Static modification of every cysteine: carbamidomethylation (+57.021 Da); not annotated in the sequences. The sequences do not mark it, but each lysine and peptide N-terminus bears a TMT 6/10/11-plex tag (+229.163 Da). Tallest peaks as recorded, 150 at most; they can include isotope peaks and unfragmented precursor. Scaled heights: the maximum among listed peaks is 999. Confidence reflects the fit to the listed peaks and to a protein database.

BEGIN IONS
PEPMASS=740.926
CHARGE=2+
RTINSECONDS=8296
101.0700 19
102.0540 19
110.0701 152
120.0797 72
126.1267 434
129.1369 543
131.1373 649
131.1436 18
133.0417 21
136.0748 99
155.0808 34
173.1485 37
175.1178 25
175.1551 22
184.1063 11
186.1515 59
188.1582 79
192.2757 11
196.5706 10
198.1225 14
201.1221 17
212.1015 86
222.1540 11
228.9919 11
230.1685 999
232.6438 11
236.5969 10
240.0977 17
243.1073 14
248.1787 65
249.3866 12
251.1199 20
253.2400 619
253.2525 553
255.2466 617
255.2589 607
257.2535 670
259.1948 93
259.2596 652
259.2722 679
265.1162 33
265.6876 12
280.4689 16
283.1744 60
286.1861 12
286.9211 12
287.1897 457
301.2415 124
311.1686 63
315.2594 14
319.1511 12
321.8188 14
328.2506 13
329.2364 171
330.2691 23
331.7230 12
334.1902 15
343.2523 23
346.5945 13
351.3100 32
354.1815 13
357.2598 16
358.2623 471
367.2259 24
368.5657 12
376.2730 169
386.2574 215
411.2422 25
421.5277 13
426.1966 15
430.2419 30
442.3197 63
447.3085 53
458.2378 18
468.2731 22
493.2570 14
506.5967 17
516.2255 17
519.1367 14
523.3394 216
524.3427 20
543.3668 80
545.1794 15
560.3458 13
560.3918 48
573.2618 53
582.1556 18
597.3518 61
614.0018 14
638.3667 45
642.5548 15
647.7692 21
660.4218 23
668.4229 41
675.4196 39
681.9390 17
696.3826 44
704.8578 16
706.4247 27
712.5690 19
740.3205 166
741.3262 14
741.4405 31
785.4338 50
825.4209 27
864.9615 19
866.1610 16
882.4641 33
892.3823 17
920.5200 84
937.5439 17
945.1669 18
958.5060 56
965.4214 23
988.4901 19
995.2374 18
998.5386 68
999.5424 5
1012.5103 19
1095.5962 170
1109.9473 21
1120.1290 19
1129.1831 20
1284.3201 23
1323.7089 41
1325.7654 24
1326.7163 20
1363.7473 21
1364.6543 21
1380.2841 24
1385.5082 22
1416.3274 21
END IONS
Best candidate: GVPGGVFDFK
Confidence: 99%
Modified residues: only the fixed ones; Molecular formula: C65[13C]8H111N13[15N]2O17; Share of listed intensity explained: 40%; Cleavages seen: 8 of 9; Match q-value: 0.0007; From protein: Uncharacterized protein (MGAL_10B092203B, A0A8B6FEC8); Residues: 1366-1375; Species: Mytilus galloprovincialis; Residues whose order the peaks leave open: none
Peak assignments: 376.2730 (y1); 523.3394 (y2); 638.3667 (y3); 785.4338 (y4); 998.5386 (y7); 1095.5962 (y8); 287.1897 (b1); 386.2574 (b2); 597.3518 (b5); 958.5060 (b8); 259.1948 (a1); 358.2623 (a2); 212.1015 (int. PGG); 311.1686 (int. VPGG); 458.2378 (int. PGGVF); 573.2618 (int. PGGVFD); 120.0797 (imm. F); 230.1685 (whole tag); 126.1267 (reporter); 129.1369 (reporter); 131.1373 (reporter); 131.1436 (reporter); 524.3427 (y2 isotope); 999.5424 (y7 isotope)

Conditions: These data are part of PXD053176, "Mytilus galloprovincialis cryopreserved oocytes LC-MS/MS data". The specimen is from Mytilus galloprovincialis. The sample: material: oocytes; multiplexed conditions: seawater control, DMSO 1.5 M, ethylene glycol 1.5 M, each cryoprotectant with flash freezing or monitored slow freezing; fraction: 7. Digestion protease: trypsin. The measurements were made on LTQ Orbitrap Elite.